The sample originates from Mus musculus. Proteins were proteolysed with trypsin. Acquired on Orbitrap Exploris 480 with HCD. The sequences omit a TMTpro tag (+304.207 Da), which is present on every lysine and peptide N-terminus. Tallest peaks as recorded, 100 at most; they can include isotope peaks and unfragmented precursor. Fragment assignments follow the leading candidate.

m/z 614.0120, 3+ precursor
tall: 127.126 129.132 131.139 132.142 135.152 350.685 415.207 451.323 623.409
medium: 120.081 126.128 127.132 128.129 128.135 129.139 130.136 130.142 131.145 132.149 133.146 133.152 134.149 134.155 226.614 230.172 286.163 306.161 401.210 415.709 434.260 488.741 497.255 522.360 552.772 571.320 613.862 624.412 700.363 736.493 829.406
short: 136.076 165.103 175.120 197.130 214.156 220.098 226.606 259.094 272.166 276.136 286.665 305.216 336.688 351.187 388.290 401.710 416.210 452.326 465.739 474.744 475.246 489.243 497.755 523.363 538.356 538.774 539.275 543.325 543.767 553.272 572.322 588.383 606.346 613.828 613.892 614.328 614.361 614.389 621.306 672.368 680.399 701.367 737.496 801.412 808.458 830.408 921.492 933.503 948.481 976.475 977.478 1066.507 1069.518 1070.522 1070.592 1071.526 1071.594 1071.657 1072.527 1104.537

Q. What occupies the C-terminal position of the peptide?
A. Lysine, symbol K.

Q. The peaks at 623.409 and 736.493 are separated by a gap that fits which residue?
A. The peaks are 113.084 apart, matching leucine or isoleucine (L/I) with residue mass 113.084.

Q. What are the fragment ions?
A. 451.323 y1, 522.360 y2, 623.409 y3, 736.493 y4, 434.260 b1, 571.320 b2, 286.163 b2^2, 700.363 b3, 350.685 b3^2, 829.406 b4, 415.207 b4^2, 976.475 b5, 488.741 b5^2, 1104.537 b6, 552.772 b6^2, 543.767 b6-18^2, 543.325 a2, 672.368 a3, 801.412 a4, 948.481 a5, 259.094 internal EE, 276.136 internal FQ, 120.081 imm F, 305.216 cleaved tag, 126.128 reporter, 127.126 reporter, 127.132 reporter, 128.129 reporter, 128.135 reporter, 129.132 reporter, 129.139 reporter, 130.136 reporter, 130.142 reporter, 131.139 reporter, 131.145 reporter, 132.142 reporter, 132.149 reporter, 133.146 reporter, 133.152 reporter, 134.149 reporter, 134.155 reporter, 135.152 reporter, 286.665 b2^2 iso1, 351.187 b3^2 iso1, 415.709 b4^2 iso1, 416.210 b4^2 iso2, 452.326 y1 iso1, 489.243 b5^2 iso1, 523.363 y2 iso1, 553.272 b6^2 iso1, 572.322 b2 iso1, 624.412 y3 iso1, 701.367 b3 iso1, 737.496 y4 iso1, 830.408 b4 iso1, 977.478 b5 iso1

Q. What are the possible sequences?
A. EHEEFQITAK [high, 99%]

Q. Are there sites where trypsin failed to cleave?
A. Missed cleavages: none.

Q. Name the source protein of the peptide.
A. Triple functional domain protein (Trio, Q0KL02), residues 1181 to 1190.